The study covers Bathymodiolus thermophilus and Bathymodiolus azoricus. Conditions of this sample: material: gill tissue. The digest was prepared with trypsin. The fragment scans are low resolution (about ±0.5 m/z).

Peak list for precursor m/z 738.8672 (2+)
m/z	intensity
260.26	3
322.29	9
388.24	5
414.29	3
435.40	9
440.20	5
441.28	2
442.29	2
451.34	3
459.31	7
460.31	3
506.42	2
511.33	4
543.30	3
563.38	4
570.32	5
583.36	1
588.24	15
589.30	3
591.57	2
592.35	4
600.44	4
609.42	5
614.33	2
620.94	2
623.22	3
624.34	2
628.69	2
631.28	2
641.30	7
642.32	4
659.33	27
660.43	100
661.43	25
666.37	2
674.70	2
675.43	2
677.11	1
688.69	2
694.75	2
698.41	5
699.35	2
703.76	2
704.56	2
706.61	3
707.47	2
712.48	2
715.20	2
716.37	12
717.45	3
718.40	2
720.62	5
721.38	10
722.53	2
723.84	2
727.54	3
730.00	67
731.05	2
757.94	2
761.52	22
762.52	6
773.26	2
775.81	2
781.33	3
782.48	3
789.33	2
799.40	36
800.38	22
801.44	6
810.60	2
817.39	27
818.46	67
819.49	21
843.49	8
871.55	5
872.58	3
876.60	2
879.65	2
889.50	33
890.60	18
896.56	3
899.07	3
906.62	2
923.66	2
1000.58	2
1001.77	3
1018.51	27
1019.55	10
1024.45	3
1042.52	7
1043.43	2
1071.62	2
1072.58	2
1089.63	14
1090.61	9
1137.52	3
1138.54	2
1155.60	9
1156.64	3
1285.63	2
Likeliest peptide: AGMQAEAGTPGAIFR
Match confidence: firm
Could also be: nothing close
Chemical formula: C63H101N19O20S; Calculated monoisotopic mass: 1475.7191 Da; Error: +0.5 ppm; Matched intensity: 78%; Backbone bonds with an ion: 11 of 14; Observed mass: 1475.720 Da
Ion assignments:
y2	322.29
y3	435.40
y4	506.42
y5	563.38
y6	660.43
y7	761.52
y8	818.46
y9	889.50
y10	1018.51
y11	1089.63
y12 2+	609.42
b3	260.26
b4	388.24
b5	459.31
b6	588.24
b7	659.33
b8	716.37
b9	817.39
b12	1042.52
b13	1155.60
y9-H2O	871.55
y11-H2O	1071.62
y11-NH3	1072.58
b6-H2O	570.32
b7-H2O	641.30
b8-H2O	698.41
b9-H2O	799.40
b12-H2O	1024.45
b13-H2O	1137.52
p-H2O 2+	730.00
b6 13C	589.30
y6 13C	661.43
b8 13C	717.45
y7 13C	762.52
y8 13C	819.49
y9 13C	890.60
y10 13C	1019.55
b12 13C	1043.43
y11 13C	1090.61
b13 13C	1156.64